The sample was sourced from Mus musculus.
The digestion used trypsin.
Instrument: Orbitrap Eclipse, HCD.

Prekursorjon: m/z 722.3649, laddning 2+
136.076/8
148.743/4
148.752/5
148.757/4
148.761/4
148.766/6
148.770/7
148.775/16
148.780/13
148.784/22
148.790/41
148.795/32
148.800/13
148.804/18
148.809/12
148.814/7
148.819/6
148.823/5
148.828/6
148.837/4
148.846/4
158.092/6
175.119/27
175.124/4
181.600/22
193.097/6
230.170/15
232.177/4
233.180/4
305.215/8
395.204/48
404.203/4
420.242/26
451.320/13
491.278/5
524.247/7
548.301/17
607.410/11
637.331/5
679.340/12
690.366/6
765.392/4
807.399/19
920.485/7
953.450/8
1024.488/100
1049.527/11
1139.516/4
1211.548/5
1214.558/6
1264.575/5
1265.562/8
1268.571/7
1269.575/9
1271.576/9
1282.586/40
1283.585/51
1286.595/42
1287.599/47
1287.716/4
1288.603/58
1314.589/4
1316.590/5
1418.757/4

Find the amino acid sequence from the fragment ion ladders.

Precursor neutral mass is 1442.715 Da (m/z 722.3649, charge state 2+).

y ions read from the C-terminal end; the starting point is water plus a proton (19.018):
y1 175.119: +156.101 = R
y3 395.204: +220.085 = tentatively G + Y, order unknown
y4 524.247: +129.043 = a mass that would fit E
y5 637.331: +113.084 = L/I
y6 765.392: +128.061 = Q
y8 953.450: +188.058 = tentatively G + M, order unknown
y9 1024.488: +71.038 = A
Gap from the last y ion to MH+: 419.23 = D with the terminal +304.21

b ions, from the N-terminus, starting at a proton (1.007):
b1 420.242: +419.235 = D with the terminal +304.21
b2 491.278: +71.036 = A
b3 548.301: +57.023 = G
b4 679.340: +131.039 = M
b5 807.399: +128.059 = Q
b6 920.485: +113.086 = L/I
b7 1049.527: +129.042 = a mass that would fit E
Step from the last b ion to MH+ less water: 376.18 = unidentified residues

These singly charged ions give only part of the sequence: [TMTpro]-DAGMQL[gap 129.042][gap 220.085]R. Each L may be isoleucine.

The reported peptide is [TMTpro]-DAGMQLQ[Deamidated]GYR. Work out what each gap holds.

The gap of 129.042 is Q[Deamidated], calculated 129.043.
The gap of 220.085 is GY, calculated 220.085.
Calculated mass 1442.715 Da; observed 1442.715 Da.

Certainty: 99%
Peak annotations: 1024.488 -> y9, 395.204 -> y3, 175.119 -> y1, 420.242 -> b1, 807.399 -> b5, 548.301 -> b3, 679.340 -> b4, 1049.527 -> b7, 305.215 -> whole tag, 136.076 -> imm. Y, 953.450 -> y8, 524.247 -> y4, 920.485 -> b6, 158.092 -> y1-17, 637.331 -> y5, 491.278 -> b2, 765.392 -> y6